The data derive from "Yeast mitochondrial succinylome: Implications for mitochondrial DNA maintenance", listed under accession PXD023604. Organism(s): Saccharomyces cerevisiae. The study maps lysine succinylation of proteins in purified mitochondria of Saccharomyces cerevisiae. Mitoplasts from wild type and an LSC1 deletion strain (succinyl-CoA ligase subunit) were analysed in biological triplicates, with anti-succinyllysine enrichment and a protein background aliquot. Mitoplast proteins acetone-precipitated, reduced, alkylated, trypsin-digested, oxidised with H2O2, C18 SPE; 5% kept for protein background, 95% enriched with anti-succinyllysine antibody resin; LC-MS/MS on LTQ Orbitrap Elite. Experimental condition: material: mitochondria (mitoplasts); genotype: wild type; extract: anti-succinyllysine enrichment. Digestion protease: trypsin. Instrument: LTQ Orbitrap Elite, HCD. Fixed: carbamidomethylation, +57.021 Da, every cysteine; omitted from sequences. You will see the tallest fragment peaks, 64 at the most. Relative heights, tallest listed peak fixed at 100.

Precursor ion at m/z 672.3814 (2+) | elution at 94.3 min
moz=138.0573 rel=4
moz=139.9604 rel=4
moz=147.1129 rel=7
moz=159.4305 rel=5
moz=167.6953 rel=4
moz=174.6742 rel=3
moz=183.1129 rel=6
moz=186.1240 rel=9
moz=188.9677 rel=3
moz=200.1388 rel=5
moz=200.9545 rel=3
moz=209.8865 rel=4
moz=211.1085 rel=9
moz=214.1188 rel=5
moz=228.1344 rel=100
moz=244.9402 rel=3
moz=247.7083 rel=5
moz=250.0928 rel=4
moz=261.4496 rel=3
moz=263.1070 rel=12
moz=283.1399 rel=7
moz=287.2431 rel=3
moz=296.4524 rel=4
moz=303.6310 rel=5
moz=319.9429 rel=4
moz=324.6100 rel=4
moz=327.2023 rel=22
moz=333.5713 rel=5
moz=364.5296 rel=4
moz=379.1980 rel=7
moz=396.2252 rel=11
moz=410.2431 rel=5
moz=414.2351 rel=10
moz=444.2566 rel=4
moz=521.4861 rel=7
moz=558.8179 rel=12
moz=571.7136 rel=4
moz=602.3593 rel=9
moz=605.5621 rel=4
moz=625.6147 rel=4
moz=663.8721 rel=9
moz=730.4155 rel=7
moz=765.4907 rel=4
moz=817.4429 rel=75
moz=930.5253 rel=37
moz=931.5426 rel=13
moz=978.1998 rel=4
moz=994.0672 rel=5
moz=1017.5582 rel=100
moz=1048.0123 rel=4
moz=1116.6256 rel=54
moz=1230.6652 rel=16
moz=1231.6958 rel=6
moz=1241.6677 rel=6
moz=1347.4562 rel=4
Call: INVSISQK(+100.02)NLK (confidence 85%); INVSISQKNLK(+100.02) (confidence 10%)
Too few site-determining ions to place the modification firmly.
Calculated monoisotopic mass: 1342.7456 Da; Bonds covered: 7 of 10; Organism: Saccharomyces cerevisiae; Precursor neutral mass: 1342.748 Da
Fragment matches under the best match: [(147.11, "y1+"), (730.42, "y5+"), (817.44, "y6+"), (930.53, "y7+"), (1017.56, "y8+"), (1116.63, "y9+"), (558.82, "y9++"), (1230.67, "y10+"), (228.13, "b2+"), (327.20, "b3+"), (414.24, "b4+"), (211.11, "b2-NH3+"), (396.23, "b4-H2O+"), (200.14, "a2+"), (663.87, "p-NH3++"), (186.12, "int(NV-CO)"), (214.12, "int(NV)")]